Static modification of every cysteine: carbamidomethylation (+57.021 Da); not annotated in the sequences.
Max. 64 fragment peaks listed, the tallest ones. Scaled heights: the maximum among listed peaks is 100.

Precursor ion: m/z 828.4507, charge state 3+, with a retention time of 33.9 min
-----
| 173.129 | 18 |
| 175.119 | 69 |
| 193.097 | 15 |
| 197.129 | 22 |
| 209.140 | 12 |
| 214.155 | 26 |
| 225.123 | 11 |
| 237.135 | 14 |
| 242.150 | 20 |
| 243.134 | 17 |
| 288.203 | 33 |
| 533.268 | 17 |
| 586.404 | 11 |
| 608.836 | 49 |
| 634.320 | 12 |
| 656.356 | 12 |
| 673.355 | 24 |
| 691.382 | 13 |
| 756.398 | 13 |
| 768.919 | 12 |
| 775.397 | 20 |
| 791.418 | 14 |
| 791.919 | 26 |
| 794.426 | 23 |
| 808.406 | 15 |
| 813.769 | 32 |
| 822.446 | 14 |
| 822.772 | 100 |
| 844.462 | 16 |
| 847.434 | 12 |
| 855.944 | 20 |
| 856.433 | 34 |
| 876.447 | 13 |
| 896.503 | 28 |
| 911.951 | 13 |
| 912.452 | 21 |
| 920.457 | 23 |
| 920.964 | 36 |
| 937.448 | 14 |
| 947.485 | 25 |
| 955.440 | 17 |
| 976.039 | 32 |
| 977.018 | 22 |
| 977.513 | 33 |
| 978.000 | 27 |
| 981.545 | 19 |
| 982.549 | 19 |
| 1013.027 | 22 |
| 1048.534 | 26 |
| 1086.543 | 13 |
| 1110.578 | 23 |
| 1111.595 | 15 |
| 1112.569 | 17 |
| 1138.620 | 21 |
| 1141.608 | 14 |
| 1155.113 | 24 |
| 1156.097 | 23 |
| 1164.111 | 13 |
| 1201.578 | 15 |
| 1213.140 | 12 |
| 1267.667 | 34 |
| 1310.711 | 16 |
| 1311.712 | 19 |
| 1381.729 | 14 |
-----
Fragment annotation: 175.119 is y1, 533.268 is y4, 775.397 is y6, 876.447 is y7, 947.485 is y8, 608.836 is y10(2+), 673.355 is y11(2+), 794.426 is y13(2+), 1164.111 is y20(2+), 896.503 is b8, 1138.620 is b10, 1267.667 is b11, 768.919 is b13(2+), 976.039 is b17(2+), 1155.113 is b20(2+), 1086.543 is y9-17, 822.446 is precursor-18(3+), 822.772 is precursor-17(3+)
Shortlist:
1. RANLLQAEIEELRATLEQTER (confidence 0.90)
Modified residues: none
Molecular formula: C104H179N33O37
Share of listed intensity explained: 38%
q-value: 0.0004

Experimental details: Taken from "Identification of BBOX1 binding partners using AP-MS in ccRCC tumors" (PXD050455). Sample origin: Homo sapiens. Peptides were generated by digestion with trypsin. MS/MS on Q Exactive HF, fragmentation by HCD.